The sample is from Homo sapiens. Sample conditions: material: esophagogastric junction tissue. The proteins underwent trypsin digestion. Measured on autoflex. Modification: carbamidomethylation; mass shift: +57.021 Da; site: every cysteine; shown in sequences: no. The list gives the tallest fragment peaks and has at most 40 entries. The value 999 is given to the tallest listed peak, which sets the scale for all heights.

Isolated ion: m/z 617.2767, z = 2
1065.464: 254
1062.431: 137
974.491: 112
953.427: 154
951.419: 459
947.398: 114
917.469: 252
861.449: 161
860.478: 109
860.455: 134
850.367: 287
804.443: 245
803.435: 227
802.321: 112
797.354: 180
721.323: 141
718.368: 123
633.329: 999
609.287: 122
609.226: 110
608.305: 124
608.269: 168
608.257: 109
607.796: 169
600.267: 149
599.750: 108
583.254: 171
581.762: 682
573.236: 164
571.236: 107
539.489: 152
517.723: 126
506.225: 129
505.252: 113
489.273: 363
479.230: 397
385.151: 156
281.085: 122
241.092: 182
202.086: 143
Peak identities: 505.252 y4 | 721.323 y6 | 850.367 y7 | 951.419 y8 | 1065.464 y9 | 581.762 y10++ | 608.269 precursor-H2O++
Top hit: APNTEDTGLCR
Match probability: 99%
Mods: only the fixed ones
Formula: C48H80N16O20S
Calculated monoisotopic mass: 1232.5456 Da
Precursor error: -5.4 ppm
Backbone bonds with an ion: 6 of 10
Protein: AP-5 complex subunit sigma-1 (AP5S1, Q9NUS5)
Species: Homo sapiens
Precursor neutral mass: 1232.539 Da
Residues whose order the peaks leave open: D6-T7, G8-R11